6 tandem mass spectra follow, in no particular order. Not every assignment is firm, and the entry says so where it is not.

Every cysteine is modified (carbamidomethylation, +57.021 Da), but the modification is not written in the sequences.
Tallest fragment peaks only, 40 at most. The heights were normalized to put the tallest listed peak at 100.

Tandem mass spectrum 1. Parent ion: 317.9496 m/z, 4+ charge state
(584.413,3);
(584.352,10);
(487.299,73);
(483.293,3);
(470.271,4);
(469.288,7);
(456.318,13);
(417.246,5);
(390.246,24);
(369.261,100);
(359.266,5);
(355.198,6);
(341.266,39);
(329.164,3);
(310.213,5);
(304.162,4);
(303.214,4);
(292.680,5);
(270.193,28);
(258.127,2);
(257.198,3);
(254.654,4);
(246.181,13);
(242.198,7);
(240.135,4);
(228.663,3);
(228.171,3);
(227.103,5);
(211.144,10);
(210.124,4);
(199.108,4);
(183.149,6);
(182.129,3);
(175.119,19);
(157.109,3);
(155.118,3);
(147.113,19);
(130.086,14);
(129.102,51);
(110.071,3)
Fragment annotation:
- 129.102: y1-H2O
- 130.086: y1-NH3
- 147.113: y1
- 228.171: y2-H2O
- 228.663: y4++
- 246.181: y2
- 359.266: y3
- 456.318: y4
- 584.413: y5
Proposed peptides: {"MKAPEKKPLVK": 0.90}
Cleavages seen: 5 of 10

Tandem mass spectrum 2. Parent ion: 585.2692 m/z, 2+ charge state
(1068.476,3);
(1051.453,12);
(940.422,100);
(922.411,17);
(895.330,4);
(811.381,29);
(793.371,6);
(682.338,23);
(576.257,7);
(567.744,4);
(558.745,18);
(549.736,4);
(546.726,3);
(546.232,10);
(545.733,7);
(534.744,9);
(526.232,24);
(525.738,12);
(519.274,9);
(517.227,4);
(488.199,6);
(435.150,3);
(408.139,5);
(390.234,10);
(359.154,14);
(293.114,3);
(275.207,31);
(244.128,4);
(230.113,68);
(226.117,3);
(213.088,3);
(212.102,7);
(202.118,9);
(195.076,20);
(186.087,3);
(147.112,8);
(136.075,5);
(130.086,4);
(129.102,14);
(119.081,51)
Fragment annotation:
- 129.102: y1-H2O
- 130.086: y1-NH3
- 136.075: imm. Y
- 147.112: y1
- 202.118: a2
- 212.102: b2-H2O
- 213.088: b2-NH3
- 230.113: b2
- 244.128: internal-DK
- 275.207: y2
- 293.114: internal-EY
- 359.154: b3
- 390.234: y3
- 408.139: internal-YED
- 488.199: b4
- 519.274: y4
- 525.738: y8-H2O++
- 526.232: y8-NH3++
- 534.744: y8++
- 576.257: precursor-H2O++
- 682.338: y5
- 793.371: y6-H2O
- 811.381: y6
- 895.330: b7
- 922.411: y7-H2O
- 940.422: y7
- 1051.453: y8-NH3
- 1068.476: y8
Proposed peptides: {"TQEEYEDKK": 0.99}
Cleavages seen: 8 of 8

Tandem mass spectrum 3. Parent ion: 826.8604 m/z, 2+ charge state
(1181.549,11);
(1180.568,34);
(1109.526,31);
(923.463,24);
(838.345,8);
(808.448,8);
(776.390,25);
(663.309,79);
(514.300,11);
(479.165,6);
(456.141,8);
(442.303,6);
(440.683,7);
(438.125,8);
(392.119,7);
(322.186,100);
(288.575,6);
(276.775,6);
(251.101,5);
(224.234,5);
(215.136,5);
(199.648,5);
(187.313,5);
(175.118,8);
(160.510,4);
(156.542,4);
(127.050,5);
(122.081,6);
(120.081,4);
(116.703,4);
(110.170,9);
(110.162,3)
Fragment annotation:
- 120.081: imm. F
- 175.118: y1
- 322.186: y2
- 456.141: b5-NH3
- 663.309: y5
- 776.390: y6
- 923.463: y7
- 1109.526: y9
- 1180.568: y10
Proposed peptides: {"NGN[Deamidated]GEAGEFLPEDFR": 0.65, "N[Deamidated]GNGEAGEFLPEDFR": 0.35}

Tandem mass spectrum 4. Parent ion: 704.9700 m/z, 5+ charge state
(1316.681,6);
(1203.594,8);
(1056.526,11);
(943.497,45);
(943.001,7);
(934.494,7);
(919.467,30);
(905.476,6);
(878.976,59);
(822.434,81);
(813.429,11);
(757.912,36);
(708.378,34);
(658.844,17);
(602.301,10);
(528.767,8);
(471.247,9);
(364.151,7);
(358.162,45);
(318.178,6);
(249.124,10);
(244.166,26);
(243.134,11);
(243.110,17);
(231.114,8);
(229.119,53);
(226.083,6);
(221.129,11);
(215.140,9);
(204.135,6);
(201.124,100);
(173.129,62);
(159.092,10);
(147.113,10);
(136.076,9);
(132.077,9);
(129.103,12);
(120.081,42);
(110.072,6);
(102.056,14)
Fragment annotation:
- 102.056: a1
- 110.072: imm. H
- 120.081: imm. F
- 129.103: y1-H2O
- 136.076: imm. Y
- 147.113: y1
- 173.129: internal-SI-CO
- 201.124: internal-SI
- 204.135: y2
- 215.140: internal-LE-CO
- 229.119: internal-DL
- 243.134: internal-LE
- 318.178: y3
- 358.162: internal-DLE
- 471.247: internal-DLEI
- 528.767: y9++
- 602.301: y10++
- 658.844: y11++
- 757.912: y13++
- 813.429: y14-H2O++
- 822.434: y14++
- 878.976: y15++
- 919.467: y8
- 934.494: y16-H2O++
- 943.497: y16++
- 1056.526: y9
- 1203.594: y10
- 1316.681: y11
Proposed peptides: {"EHSIKVSVGGEKRDLEIEVVLFHPNYNINGK": 0.90}
Cleavages seen: 11 of 30

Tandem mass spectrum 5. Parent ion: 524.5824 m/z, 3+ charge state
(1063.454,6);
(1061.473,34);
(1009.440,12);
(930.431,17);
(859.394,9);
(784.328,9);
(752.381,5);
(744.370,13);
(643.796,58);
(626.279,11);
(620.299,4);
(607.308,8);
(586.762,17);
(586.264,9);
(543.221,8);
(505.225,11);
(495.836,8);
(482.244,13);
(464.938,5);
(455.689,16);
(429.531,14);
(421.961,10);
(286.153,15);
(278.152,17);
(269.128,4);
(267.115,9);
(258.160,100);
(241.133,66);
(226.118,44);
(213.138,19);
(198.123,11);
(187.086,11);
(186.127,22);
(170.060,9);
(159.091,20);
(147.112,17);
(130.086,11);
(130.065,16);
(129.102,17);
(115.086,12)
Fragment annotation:
- 129.102: y1-H2O
- 130.086: y1-NH3
- 147.112: y1
- 159.091: imm. W
- 198.123: internal-PQ-CO
- 226.118: internal-PQ
- 258.160: a2
- 278.152: y2
- 286.153: b2
- 429.531: y11+++
- 543.221: internal-PQMAD
- 586.264: y10-H2O++
- 607.308: y5
- 643.796: y11++
- 744.370: y6
- 859.394: y7
- 930.431: y8
- 1061.473: y9
Proposed peptides: {"WVPQMADHTEVMK": 0.99}
Cleavages seen: 8 of 12

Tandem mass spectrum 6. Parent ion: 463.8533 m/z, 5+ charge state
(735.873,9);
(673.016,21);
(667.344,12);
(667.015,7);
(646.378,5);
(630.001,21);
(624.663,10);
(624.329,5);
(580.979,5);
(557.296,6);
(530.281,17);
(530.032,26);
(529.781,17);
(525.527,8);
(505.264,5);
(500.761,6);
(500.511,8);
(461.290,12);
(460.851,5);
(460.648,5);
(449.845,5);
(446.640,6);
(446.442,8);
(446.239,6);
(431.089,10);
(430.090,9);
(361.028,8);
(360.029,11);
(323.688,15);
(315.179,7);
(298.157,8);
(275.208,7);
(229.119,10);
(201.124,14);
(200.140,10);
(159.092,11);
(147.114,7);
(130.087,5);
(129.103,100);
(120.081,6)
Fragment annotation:
- 120.081: imm. F
- 129.103: y1-H2O
- 130.087: y1-NH3
- 147.114: y1
- 159.092: imm. W
- 200.140: b2
- 275.208: y2
- 315.179: y5-NH3++
- 323.688: y5++
- 461.290: y3
- 505.264: y13+++
- 557.296: b15+++
- 580.979: y15+++
- 630.001: y16+++
- 673.016: y17+++
Proposed peptides: {"AKVEFNIRKPNEGADGQWKK": 0.90}
Cleavages seen: 9 of 19

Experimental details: Source species: Homo sapiens. Proteolysis: trypsin. The technique used to fragment the peptides was HCD.